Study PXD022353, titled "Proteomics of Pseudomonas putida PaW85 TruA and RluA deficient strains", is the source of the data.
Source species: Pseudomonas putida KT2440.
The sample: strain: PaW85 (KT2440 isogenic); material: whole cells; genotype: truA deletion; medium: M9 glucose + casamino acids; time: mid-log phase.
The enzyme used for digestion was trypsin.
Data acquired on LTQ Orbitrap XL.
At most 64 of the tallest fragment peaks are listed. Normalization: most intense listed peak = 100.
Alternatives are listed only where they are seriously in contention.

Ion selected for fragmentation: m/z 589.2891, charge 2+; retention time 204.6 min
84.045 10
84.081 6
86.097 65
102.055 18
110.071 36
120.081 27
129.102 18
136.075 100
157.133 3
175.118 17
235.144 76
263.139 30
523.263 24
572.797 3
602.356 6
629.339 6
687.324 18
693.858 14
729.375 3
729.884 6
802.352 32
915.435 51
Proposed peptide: VYLDMSFFR (confidence 0.98)
Modified residues: none | Chemical formula: C56H80N12O14S | Theoretical neutral mass: 1176.5638 Da | Error: -0.1 ppm | Intensity explained: 73% | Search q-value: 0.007 | Source protein: Zinc metalloprotease (ypfJ, Q88E11) | Position in protein: 165-173 | Observed mass: 1176.564 Da | Order taken from the database: V1-Y2, M5-F8
Ions assigned: {"175.12": "y1+", "687.32": "y5+", "802.35": "y6+", "915.44": "y7+", "263.14": "b2+", "235.14": "a2+", "86.10": "imm(L/I)", "120.08": "imm(F)", "136.08": "imm(Y)"}